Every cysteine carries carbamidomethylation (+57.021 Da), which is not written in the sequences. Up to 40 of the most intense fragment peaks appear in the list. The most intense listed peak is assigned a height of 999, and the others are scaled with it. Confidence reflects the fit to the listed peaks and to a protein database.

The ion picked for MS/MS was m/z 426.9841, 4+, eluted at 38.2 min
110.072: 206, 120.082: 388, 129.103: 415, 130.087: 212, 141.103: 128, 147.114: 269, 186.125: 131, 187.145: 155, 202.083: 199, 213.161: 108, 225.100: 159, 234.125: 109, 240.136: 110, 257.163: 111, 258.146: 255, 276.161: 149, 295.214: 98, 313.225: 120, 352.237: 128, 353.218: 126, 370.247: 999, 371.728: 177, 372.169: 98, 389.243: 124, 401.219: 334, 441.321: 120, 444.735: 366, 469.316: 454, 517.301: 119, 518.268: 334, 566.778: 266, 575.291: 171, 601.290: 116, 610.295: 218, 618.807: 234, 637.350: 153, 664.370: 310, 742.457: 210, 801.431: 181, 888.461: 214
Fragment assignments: 147.114 is y1 +K; 276.161 is y2 +E; 389.243 is y3 +I; 517.301 is y4 +Q; 664.370 is y5 +F; 801.431 is y6 +H; 401.219 is y6^2; 888.461 is y7 +S; 444.735 is y7^2; 518.268 is y8^2 +F; 575.291 is y9^2 +N; 618.807 is y10^2 +S; 313.225 is b3 +KAL; 370.247 is b4 +G; 469.316 is b5 +V; 129.103 is y1-H2O; 130.087 is y1-NH3; 258.146 is y2-H2O; 566.778 is y9-NH3^2; 610.295 is y10-NH3^2; 295.214 is b3-H2O; 352.237 is b4-H2O; 353.218 is b4-NH3; 441.321 is a5; 202.083 is int. SN; 225.100 is int. SH; 372.169 is int. FSH; 110.072 is imm H; 120.082 is imm F
Ranked matches: {"KALGVSNFSHFQIEK": "very high"}
Modifications: none
Explained intensity: 83%
Bond coverage: 12 of 14
Protein match: Aldo-keto reductase family 1 member B10 (AKR1B10, O60218)
Location: 155-169
Protein's organism: Homo sapiens
Observed mass: 1703.907 Da

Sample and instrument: Species sampled: Homo sapiens. Fragmentation used: HCD.